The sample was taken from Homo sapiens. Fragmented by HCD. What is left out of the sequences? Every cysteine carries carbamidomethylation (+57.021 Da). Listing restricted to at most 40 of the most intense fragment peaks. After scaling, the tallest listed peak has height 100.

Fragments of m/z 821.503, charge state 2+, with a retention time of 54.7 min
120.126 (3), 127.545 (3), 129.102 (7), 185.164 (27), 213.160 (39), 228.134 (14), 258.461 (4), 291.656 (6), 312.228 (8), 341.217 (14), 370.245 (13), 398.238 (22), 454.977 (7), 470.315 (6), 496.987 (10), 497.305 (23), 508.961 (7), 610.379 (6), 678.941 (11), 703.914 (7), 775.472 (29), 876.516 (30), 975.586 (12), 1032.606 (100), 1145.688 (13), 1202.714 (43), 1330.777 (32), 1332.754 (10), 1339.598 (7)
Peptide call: VLVGAGIGVTPFASILK
Confidence in the match: 0.99
PTMs: none | Formula: C78H132N18O20 | Calculated monoisotopic mass: 1640.9865 Da | Bonds covered: 8 of 16 | Organism: Homo sapiens | Observed mass: 1640.991 Da
Fragment assignments: {"129.102": "y1-18", "185.164": "a2", "213.160": "b2", "228.134": "internal VGA", "312.228": "b3", "341.217": "internal LVGA", "497.305": "b6", "775.472": "y7", "876.516": "y8", "975.586": "y9", "1032.606": "y10", "1145.688": "y11", "1202.714": "y12", "1330.777": "y14"}